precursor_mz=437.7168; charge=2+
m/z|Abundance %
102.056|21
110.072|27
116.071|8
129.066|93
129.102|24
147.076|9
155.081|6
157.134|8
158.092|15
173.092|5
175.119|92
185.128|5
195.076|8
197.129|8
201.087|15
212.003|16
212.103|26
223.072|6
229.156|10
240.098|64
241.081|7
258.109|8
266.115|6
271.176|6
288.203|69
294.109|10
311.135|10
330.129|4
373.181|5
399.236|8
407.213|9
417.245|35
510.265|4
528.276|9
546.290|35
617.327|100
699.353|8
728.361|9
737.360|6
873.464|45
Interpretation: EQAEELR
Posterior probability: 0.99
Molecular formula: C35H59N11O15 | Intensity explained: 60% | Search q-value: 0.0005 | From protein: Elongation factor G (fusA, P80868) | Protein positions: 205-211 | Measured neutral mass: 873.419 Da
Matched peaks: 102.06 a1, 158.09 y1-NH3, 173.09 internal AE-CO, 175.12 y1, 201.09 internal AE, 240.10 b2-H2O, 241.08 b2-NH3, 258.11 b2, 271.18 y2-NH3, 288.20 y2, 311.14 b3-H2O, 330.13 internal AEE, 399.24 y3-H2O, 417.25 y3, 528.28 y4-H2O, 546.29 y4, 617.33 y5, 728.36 y6-NH3

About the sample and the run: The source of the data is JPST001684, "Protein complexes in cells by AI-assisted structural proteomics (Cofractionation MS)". The analysed material came from Bacillus subtilis subsp. subtilis str. 168. Recorded for this sample: strain: 168. Enzyme used for proteolysis: trypsin. The instrument in this experiment was Q Exactive.